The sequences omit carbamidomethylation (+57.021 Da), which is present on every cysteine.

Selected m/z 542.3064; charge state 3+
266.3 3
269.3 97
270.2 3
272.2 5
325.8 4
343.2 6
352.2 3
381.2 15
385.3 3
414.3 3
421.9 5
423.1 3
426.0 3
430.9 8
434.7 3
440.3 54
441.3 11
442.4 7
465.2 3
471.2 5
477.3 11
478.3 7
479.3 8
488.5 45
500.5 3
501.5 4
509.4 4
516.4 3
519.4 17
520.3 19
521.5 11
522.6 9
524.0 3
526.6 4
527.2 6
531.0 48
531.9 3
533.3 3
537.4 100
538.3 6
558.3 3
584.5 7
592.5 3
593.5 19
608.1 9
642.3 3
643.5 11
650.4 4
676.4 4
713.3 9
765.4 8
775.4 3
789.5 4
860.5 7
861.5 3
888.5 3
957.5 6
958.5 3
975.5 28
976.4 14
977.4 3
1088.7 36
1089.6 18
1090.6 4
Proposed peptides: {"SLGRFDLADIPPAPR": 0.99}
Modified residues: none | Chemical formula: C73H117N21O21 | Calculated monoisotopic mass: 1623.8733 Da | Error: +14.8 ppm | Explained intensity: 71% | Observed mass: 1623.897 Da | Residues the ladder does not order: S1-L2, G3-R4, F5-D6, P14-R15
Peak annotations:
266.3 3 n/a
269.3 97 y5 2+
270.2 3 n/a
272.2 5 y2
325.8 4 y6 2+
343.2 6 y3
352.2 3 n/a
381.2 15 n/a
385.3 3 n/a
414.3 3 b4
421.9 5 n/a
423.1 3 n/a
426.0 3 n/a
430.9 8 b8 2+
434.7 3 n/a
440.3 54 y4
441.3 11 y4 13C
442.4 7 n/a
465.2 3 n/a
471.2 5 n/a
477.3 11 n/a
478.3 7 n/a
479.3 8 b9-H2O 2+
488.5 45 b9 2+
500.5 3 n/a
501.5 4 n/a
509.4 4 n/a
516.4 3 n/a
519.4 17 y5-H2O
520.3 19 y5-NH3
521.5 11 n/a
522.6 9 n/a
524.0 3 n/a
526.6 4 n/a
527.2 6 n/a
531.0 48 n/a
531.9 3 n/a
533.3 3 n/a
537.4 100 y5
538.3 6 y5 13C
558.3 3 n/a
584.5 7 n/a
592.5 3 n/a
593.5 19 b11 2+
608.1 9 n/a
642.3 3 n/a
643.5 11 n/a
650.4 4 y6
676.4 4 b6
713.3 9 y13 2+
765.4 8 y7
775.4 3 n/a
789.5 4 b7
860.5 7 b8
861.5 3 b8 13C
888.5 3 n/a
957.5 6 b9-H2O
958.5 3 n/a
975.5 28 b9
976.4 14 b9 13C
977.4 3 n/a
1088.7 36 b10
1089.6 18 b10 13C
1090.6 4 n/a

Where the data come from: Label-free quantitative proteomics of the free-living diazotroph Azotobacter chroococcum grown under nitrogen-fixing (diazotrophic) and/or phosphorus-mobilizing conditions. Cells were sampled at matched growth and consumption rates to compare proteome changes between conditions. The dataset was later reanalysed to test how statistical methods affect functional enrichment. Sample details: organism: Azotobacter chroococcum; strain: NCIMB 8003; material: cells. Proteins were subjected to digestion with trypsin. Setup: Orbitrap Fusion, CID. Fragment masses are of low resolution, good to about 0.5 m/z.